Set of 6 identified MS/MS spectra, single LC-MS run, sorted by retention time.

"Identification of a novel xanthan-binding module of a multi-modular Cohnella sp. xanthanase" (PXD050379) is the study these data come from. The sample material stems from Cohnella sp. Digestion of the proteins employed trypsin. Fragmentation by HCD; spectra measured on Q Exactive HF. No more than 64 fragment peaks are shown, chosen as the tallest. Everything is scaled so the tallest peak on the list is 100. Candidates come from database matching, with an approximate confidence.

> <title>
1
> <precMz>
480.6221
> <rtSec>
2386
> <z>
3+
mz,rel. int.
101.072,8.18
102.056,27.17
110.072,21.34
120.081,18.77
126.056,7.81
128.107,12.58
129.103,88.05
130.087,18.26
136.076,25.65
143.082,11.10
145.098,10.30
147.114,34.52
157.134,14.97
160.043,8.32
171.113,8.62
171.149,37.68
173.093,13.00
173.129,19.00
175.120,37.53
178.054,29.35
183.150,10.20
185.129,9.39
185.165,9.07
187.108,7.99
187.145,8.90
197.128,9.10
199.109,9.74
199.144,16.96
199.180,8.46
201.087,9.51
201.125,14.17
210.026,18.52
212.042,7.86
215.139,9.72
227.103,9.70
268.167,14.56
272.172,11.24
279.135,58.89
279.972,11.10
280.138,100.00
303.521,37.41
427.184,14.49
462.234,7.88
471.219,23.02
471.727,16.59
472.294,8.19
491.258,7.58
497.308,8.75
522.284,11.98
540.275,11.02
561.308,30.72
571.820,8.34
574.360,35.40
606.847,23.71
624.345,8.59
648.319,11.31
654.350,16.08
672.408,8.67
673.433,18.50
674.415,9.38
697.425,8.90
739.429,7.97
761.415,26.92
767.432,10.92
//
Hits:
* KVPEAELVGELKK - 90%
Mods: none
Fragment annotation:
102.06,imm E
129.10,y1-H2O
130.09,y1-NH3
147.11,y1
574.36,y5
606.85,y11(2+)
654.35,b6
673.43,y6
767.43,b7

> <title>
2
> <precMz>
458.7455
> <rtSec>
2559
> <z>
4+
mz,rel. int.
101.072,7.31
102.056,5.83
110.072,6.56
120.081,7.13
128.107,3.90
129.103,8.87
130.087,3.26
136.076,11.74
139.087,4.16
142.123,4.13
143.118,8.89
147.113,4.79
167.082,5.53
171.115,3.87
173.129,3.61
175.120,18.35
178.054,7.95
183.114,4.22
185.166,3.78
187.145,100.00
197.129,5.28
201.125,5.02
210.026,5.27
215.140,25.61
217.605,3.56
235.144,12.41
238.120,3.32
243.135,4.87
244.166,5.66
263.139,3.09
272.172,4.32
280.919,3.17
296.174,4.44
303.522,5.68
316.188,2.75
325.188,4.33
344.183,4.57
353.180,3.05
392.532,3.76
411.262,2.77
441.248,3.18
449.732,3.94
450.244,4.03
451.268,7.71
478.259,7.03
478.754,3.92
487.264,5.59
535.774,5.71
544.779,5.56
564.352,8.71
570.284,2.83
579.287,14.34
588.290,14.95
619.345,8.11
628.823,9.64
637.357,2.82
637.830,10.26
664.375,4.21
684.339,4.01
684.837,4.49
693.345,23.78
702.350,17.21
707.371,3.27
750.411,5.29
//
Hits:
* TITLEVSDEELDRRR - 99%
Mods: none
Fragment annotation:
102.06,imm E
175.12,y1
187.15,a2
197.13,b2-H2O
215.14,b2
243.14,internal-LE
244.17,y3(2+)
316.19,b3
344.18,internal-TLE
392.53,y9(3+)
411.26,b4-H2O
478.26,y7-H2O(2+)
478.75,y7-NH3(2+)
487.26,y7(2+)
535.77,y8-H2O(2+)
544.78,y8(2+)
579.29,y9-H2O(2+)
588.29,y9(2+)
628.82,y10-H2O(2+)
637.83,y10(2+)
693.35,y11-H2O(2+)
702.35,y11(2+)

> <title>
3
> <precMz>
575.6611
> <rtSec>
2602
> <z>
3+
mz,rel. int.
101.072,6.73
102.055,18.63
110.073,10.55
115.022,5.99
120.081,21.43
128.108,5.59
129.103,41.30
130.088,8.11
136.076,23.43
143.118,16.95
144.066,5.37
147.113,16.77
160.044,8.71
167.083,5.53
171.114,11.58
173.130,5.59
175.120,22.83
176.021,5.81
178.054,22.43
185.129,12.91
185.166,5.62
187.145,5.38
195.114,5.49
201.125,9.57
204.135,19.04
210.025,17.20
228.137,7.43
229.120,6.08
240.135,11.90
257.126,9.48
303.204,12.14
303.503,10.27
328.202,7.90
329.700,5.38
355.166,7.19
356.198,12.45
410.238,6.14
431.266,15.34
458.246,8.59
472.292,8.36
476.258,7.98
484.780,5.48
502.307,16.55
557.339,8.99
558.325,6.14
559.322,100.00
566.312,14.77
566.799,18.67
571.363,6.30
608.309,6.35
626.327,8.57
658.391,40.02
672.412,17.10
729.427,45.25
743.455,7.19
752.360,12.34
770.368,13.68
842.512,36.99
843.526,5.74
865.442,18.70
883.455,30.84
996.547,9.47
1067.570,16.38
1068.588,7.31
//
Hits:
* EKPQEGTIIAVGAGAVGK - 99%
Mods: none
Fragment annotation:
101.07,imm Q
102.06,a1
129.10,y1-H2O
130.09,y1-NH3
143.12,internal-AV-CO
147.11,y1
171.11,internal-AV
185.13,internal-IA
204.14,y2
228.14,internal-AVG
240.14,b2-H2O
257.13,internal-GAGA
303.20,y3
329.70,y8(2+)
431.27,y5
502.31,y6
557.34,y13(2+)
559.32,y7
658.39,y8
729.43,y9
752.36,b7-H2O
770.37,b7
842.51,y10
865.44,b8-H2O
883.46,b8
996.55,b9
1067.57,b10

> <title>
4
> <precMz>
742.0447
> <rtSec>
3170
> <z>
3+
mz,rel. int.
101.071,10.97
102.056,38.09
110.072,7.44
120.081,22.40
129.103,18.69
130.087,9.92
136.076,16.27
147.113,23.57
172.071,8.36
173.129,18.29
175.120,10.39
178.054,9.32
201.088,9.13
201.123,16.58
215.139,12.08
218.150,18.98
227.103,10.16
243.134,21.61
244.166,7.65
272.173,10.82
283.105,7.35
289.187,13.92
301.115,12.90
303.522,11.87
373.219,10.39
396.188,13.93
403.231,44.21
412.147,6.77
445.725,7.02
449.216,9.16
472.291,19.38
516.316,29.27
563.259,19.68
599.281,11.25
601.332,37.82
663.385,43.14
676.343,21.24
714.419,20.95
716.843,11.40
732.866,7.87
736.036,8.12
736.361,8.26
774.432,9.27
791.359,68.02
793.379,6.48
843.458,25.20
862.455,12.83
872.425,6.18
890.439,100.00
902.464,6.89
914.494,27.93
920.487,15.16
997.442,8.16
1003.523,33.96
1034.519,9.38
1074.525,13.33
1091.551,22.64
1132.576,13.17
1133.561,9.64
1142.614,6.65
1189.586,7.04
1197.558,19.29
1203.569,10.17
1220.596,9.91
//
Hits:
* SINPHYQIEDIAEIEVTPR - 90%
Mods: none
Fragment annotation:
101.07,imm Q
102.06,imm E
110.07,imm H
136.08,imm Y
173.13,a2
175.12,y1
201.12,b2
272.17,y2
373.22,y3
472.29,y4
599.28,b10(2+)
601.33,y5
714.42,y6
736.04,p-H2O(3+)
843.46,y7
914.49,y8
1142.61,y10
1197.56,b10

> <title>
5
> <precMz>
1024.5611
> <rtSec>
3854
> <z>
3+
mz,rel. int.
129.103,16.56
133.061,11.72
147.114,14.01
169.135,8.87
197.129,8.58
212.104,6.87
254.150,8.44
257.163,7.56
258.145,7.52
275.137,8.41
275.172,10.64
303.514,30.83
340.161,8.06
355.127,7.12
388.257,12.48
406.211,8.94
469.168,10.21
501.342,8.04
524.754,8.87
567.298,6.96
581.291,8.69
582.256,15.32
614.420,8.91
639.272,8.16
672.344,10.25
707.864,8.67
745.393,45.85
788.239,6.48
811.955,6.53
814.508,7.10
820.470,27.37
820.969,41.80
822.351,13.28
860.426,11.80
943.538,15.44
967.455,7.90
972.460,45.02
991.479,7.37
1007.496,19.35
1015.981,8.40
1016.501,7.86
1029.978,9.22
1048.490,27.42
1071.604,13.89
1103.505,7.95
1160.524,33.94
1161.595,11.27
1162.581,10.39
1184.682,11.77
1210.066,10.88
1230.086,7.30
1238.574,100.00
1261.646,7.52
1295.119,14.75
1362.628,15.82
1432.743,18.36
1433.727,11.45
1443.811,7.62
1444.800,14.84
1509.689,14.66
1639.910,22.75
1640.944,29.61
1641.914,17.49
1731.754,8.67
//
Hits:
* IKEVM[Oxidation]TSENLVTAPVGTTLQEAELLLQK - 90%
Mods: oxidation on M5
Fragment annotation:
129.10,y1-H2O
147.11,y1
254.15,internal-PVG
257.16,y2-H2O
258.15,y2-NH3
275.17,y2
388.26,y3
501.34,y4
524.75,b9(2+)
581.29,b10(2+)
614.42,y5
672.34,b12-H2O(2+)
707.86,b13-H2O(2+)
811.96,y15-NH3(2+)
814.51,y7
820.47,y15(2+)
820.97,y15(2+) iso1
943.54,y8
1048.49,b9
1071.60,y9
1161.60,b10
1184.68,y10
1432.74,b13
1443.81,y13
1639.91,y15

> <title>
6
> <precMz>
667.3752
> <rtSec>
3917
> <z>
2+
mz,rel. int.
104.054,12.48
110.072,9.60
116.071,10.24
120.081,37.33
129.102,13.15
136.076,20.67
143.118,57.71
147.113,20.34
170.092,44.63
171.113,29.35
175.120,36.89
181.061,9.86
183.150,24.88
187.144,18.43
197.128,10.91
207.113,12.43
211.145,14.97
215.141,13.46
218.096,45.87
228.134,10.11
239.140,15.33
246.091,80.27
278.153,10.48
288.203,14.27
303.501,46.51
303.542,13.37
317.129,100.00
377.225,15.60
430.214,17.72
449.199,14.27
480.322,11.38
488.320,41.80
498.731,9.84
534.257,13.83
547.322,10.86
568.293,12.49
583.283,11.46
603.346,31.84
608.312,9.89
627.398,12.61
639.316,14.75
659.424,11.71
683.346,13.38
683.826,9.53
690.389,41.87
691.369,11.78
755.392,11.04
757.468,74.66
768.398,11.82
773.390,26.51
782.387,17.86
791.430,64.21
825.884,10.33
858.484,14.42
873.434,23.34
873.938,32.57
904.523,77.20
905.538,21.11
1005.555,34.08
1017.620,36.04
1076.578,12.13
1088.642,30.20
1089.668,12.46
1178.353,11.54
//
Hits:
* NMALFPIGIVMK - 99%
Mods: none
Fragment annotation:
104.05,imm M
120.08,imm F
129.10,y1-H2O
147.11,y1
218.10,a2
246.09,b2
278.15,y2
317.13,b3
377.23,y3
430.21,b4
480.32,internal-PIGIV
547.32,y5
757.47,y7
904.52,y8
1017.62,y9
1088.64,y10